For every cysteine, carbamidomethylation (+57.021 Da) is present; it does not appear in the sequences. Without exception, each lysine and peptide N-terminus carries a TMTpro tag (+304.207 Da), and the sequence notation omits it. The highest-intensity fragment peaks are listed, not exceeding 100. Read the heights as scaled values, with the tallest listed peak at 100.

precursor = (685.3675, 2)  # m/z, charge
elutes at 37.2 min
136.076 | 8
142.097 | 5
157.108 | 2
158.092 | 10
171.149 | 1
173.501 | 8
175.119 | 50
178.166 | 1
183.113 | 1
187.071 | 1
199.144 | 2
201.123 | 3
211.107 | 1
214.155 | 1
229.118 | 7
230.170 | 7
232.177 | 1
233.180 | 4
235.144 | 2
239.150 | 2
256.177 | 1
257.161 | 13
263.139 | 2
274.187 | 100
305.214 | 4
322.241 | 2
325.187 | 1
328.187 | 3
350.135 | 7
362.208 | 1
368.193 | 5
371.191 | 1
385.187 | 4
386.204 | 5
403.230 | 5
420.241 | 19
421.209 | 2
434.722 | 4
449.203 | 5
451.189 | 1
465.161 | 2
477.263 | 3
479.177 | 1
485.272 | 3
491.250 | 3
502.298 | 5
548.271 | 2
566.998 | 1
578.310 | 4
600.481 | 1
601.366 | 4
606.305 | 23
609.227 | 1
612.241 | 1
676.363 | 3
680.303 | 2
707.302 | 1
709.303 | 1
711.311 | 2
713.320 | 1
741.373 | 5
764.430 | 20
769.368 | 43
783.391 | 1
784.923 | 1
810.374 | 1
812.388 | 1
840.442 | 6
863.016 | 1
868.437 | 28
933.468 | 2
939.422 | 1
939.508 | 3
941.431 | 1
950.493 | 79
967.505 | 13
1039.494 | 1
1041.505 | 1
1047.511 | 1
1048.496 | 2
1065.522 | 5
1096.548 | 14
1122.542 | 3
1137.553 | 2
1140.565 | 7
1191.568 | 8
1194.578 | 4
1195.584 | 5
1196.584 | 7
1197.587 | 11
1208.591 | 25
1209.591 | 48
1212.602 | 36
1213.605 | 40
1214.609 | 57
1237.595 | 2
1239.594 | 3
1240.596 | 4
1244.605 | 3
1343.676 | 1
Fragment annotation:
mz,ion
274.19,y2
950.49,y8
175.12,y1
769.37,b4
868.44,b5
606.31,b3
764.43,y6
420.24,b1
1096.55,b7
257.16,y2-NH3
967.51,b6
158.09,y1-NH3
136.08,immonium Y
229.12,internal VE
350.14,internal GEY
840.44,a5
449.20,internal GEYV
502.30,y4
741.37,a4
403.23,y3
386.20,y3-NH3
601.37,y5
578.31,a3
305.21,whole tag
485.27,y4-NH3
491.25,internal EYVV
201.12,internal VE-CO
939.51,a6
477.26,b2
328.19,internal VVE
676.36,parent-H2O++
933.47,y8-NH3
235.14,internal YV-CO
263.14,internal YV
199.14,internal VV
157.11,y1-H2O
187.07,internal GE
211.11,internal VE-H2O
171.15,internal VV-CO
362.21,internal YVV
256.18,y2-H2O
Proposed peptide: DGEYVVEVR
Certainty: 99%
Mods: only the fixed ones
Elemental formula: C54[13C]7H97N13[15N]2O20
Monoisotopic mass: 1368.7210 Da
Error: -0.4 ppm
Explained intensity: 60%
Cleavages seen: 8 of 8
Protein match: Contactin-1 (Cntn1, Q63198)
Organism: Rattus norvegicus
Neutral mass: 1368.720 Da
Order not fixed by the main ion series: none

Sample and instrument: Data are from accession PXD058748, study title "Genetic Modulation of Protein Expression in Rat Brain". Organism(s): Rattus norvegicus. Conditions of this sample: material: whole brain. Cleavage enzyme: trypsin. How were the spectra acquired? On Orbitrap Fusion, using HCD.